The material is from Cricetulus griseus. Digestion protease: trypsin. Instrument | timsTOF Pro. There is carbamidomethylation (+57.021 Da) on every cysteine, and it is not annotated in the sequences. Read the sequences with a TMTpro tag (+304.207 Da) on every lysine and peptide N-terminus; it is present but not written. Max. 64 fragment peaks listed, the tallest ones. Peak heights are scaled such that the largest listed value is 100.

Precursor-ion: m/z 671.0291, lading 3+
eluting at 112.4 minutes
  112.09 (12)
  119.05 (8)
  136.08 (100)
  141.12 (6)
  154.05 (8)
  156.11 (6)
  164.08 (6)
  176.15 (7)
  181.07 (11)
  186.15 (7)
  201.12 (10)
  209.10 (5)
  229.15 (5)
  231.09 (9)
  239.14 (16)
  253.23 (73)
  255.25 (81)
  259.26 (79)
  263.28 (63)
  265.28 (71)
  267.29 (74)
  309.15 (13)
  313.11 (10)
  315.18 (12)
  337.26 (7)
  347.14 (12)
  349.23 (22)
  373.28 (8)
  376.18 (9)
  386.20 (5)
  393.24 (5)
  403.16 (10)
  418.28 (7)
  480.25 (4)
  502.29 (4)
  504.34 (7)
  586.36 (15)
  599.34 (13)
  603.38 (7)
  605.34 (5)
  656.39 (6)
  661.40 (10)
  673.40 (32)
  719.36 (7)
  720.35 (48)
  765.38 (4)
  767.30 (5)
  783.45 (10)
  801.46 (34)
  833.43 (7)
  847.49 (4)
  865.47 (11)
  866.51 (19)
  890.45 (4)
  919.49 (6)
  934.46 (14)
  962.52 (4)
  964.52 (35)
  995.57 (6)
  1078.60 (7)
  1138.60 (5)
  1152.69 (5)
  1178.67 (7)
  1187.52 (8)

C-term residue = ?
R, that is, arginine.

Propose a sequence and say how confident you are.
QDGDITLYQSNAILR
Est. probability: 99%

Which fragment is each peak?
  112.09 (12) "imm R-NH3"
  119.05 (8) "unassigned"
  136.08 (100) "imm Y"
  141.12 (6) "unassigned"
  154.05 (8) "unassigned"
  156.11 (6) "unassigned"
  164.08 (6) "unassigned"
  176.15 (7) "unassigned"
  181.07 (11) "unassigned"
  186.15 (7) "unassigned"
  201.12 (10) "unassigned"
  209.10 (5) "unassigned"
  229.15 (5) "unassigned"
  231.09 (9) "unassigned"
  239.14 (16) "unassigned"
  253.23 (73) "unassigned"
  255.25 (81) "unassigned"
  259.26 (79) "unassigned"
  263.28 (63) "unassigned"
  265.28 (71) "unassigned"
  267.29 (74) "unassigned"
  309.15 (13) "unassigned"
  313.11 (10) "unassigned"
  315.18 (12) "unassigned"
  337.26 (7) "unassigned"
  347.14 (12) "unassigned"
  349.23 (22) "unassigned"
  373.28 (8) "unassigned"
  376.18 (9) "unassigned"
  386.20 (5) "int SNAI"
  393.24 (5) "unassigned"
  403.16 (10) "unassigned"
  418.28 (7) "unassigned"
  480.25 (4) "unassigned"
  502.29 (4) "unassigned"
  504.34 (7) "unassigned"
  586.36 (15) "y5"
  599.34 (13) "unassigned"
  603.38 (7) "unassigned"
  605.34 (5) "unassigned"
  656.39 (6) "unassigned"
  661.40 (10) "unassigned"
  673.40 (32) "y6"
  719.36 (7) "unassigned"
  720.35 (48) "b4"
  765.38 (4) "unassigned"
  767.30 (5) "unassigned"
  783.45 (10) "y7-H2O"
  801.46 (34) "y7"
  833.43 (7) "b5"
  847.49 (4) "unassigned"
  865.47 (11) "unassigned"
  866.51 (19) "unassigned"
  890.45 (4) "unassigned"
  919.49 (6) "unassigned"
  934.46 (14) "b6"
  962.52 (4) "unassigned"
  964.52 (35) "y8"
  995.57 (6) "unassigned"
  1078.60 (7) "unassigned"
  1138.60 (5) "unassigned"
  1152.69 (5) "unassigned"
  1178.67 (7) "y10"
  1187.52 (8) "unassigned"

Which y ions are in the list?
y5, y6, y7, y8 and y10.

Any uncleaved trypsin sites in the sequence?
None were missed.

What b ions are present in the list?
b4, b5 and b6.

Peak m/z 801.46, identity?
m/z 801.46 is labelled y7, which refers to the last 7 residues (QSNAILR), charge 1+.